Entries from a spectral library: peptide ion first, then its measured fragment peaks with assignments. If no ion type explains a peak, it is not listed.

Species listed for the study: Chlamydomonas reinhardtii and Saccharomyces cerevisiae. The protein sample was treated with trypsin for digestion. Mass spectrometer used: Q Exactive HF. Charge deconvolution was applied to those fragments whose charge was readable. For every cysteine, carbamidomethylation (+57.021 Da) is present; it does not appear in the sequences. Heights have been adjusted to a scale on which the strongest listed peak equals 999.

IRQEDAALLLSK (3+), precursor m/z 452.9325
Mz=642.321 | intensity=999 | annotation=b5
Mz=234.145 | intensity=760 | annotation=y2
Mz=784.396 | intensity=730 | annotation=b7
Mz=713.357 | intensity=678 | annotation=b6
Mz=347.228 | intensity=610 | annotation=y3
Mz=573.399 | intensity=581 | annotation=y5
Mz=460.317 | intensity=580 | annotation=y4
Mz=129.102 | intensity=556 | annotation=y1-18
Mz=1010.576 | intensity=405 | annotation=b9
Mz=147.113 | intensity=388 | annotation=y1
Mz=199.181 | intensity=362 | annotation=internal-LL-28
Mz=173.129 | intensity=335 | annotation=internal-LS-28
Mz=157.134 | intensity=333 | annotation=internal-AL-28
Mz=159.077 | intensity=322 | annotation=internal-DA-28
Mz=644.434 | intensity=273 | annotation=y6
Mz=185.129 | intensity=245 | annotation=internal-AL
Mz=227.176 | intensity=229 | annotation=internal-LL
Mz=201.124 | intensity=203 | annotation=internal-LS
Mz=187.072 | intensity=191 | annotation=internal-DA
Mz=321.663 | intensity=175 | annotation=b5^2+
ID confidence: 99%

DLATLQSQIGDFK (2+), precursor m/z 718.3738
Mz=201.124 | intensity=999 | annotation=a2
Mz=229.118 | intensity=872 | annotation=b2
Mz=794.405 | intensity=595 | annotation=y7
Mz=294.181 | intensity=396 | annotation=y2
Mz=466.229 | intensity=389 | annotation=y4
Mz=120.081 | intensity=387 | annotation=imm F
Mz=383.192 | intensity=372 | annotation=b4-18
Mz=905.443 | intensity=350 | annotation=y8-17
Mz=922.464 | intensity=339 | annotation=y8
Mz=147.113 | intensity=317 | annotation=y1
Mz=129.102 | intensity=298 | annotation=y1-18
Mz=1035.544 | intensity=295 | annotation=y9
Mz=300.155 | intensity=278 | annotation=b3
Mz=579.316 | intensity=264 | annotation=y5
Mz=1136.596 | intensity=242 | annotation=y10
Mz=215.139 | intensity=217 | annotation=internal-TL
Mz=401.203 | intensity=195 | annotation=b4
Mz=187.145 | intensity=187 | annotation=internal-TL-28
Mz=173.093 | intensity=147 | annotation=internal-AT
Mz=130.086 | intensity=127 | annotation=y1-17
Mz=242.150 | intensity=125 | annotation=internal-LQ
Mz=776.400 | intensity=121 | annotation=y7-18
Mz=101.072 | intensity=120 | annotation=imm Q
Mz=197.129 | intensity=113 | annotation=internal-TL-18
Mz=214.155 | intensity=108 | annotation=internal-LQ-28
Mz=496.282 | intensity=107 | annotation=b5-18
Mz=409.208 | intensity=99 | annotation=y3
ID confidence: 99%